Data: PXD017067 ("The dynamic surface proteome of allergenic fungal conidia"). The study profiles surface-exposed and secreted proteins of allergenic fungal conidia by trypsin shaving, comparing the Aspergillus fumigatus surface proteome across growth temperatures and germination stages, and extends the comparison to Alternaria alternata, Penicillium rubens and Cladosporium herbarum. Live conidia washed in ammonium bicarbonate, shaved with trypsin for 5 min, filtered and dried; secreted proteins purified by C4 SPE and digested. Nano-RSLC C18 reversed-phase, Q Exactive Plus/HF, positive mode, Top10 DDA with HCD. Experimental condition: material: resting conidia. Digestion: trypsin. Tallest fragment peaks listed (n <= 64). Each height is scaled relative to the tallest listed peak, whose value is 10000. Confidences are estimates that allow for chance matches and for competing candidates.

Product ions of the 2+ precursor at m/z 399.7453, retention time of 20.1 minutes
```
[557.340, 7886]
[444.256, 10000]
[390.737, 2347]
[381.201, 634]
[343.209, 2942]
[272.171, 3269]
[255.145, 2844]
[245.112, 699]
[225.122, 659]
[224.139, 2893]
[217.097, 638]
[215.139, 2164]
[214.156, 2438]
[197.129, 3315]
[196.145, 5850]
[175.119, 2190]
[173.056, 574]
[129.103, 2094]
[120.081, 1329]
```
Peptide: QLITAPR (99%)
Elemental formula: C35H63N11O10 | Precursor mass error: +0.1 ppm | Protein match: Dipeptidyl-peptidase 5 (AFUA_2G09030, P0C959) | Protein positions: 23-29 | Precursor neutral mass: 797.476 Da | Peptide ends: one end was not made by the enzyme
Peak annotations:
y4	444.256
y5	557.340
int(IT-H2O)	197.129
y2	272.171
y3	343.209
b2-H2O	224.139
y2-NH3	255.145
a2	214.156
prec-H2O++	390.737
y1	175.119
int(IT)	215.139
b2-NH3	225.122